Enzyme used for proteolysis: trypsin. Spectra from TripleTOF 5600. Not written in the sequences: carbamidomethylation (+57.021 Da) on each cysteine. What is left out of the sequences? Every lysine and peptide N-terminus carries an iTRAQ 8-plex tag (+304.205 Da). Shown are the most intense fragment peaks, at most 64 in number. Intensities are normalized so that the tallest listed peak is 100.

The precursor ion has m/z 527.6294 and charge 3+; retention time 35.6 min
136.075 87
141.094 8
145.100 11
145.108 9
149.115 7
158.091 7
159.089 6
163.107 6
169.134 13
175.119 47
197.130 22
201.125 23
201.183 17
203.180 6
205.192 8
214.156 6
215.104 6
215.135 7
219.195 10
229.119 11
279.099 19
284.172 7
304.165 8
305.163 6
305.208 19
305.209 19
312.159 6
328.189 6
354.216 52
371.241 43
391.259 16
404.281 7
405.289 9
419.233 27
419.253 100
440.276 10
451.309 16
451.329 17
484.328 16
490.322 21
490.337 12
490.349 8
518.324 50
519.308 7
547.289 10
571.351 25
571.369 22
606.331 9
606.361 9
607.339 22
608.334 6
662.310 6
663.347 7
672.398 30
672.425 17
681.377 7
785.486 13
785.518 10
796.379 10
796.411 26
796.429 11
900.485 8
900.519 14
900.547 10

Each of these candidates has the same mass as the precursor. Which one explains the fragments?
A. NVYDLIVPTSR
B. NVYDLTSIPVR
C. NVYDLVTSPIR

Choice B, NVYDLTSIPVR.

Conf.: confident, 99%
Peak labels: imm. Y = 136.075, y1-NH3 = 158.091, y1 = 175.119, SI internal = 201.125, DL internal = 229.119, YD internal = 279.099, tag ion = 305.209, y6-NH3++ = 328.189, y3-NH3 = 354.216, y3 = 371.241, a1 = 391.259, b1 = 419.253, y4 = 484.328, a2 = 490.322, b2 = 518.324, y5 = 571.351, y6 = 672.398, b3 = 681.377, y7 = 785.486, b4 = 796.411, y8 = 900.519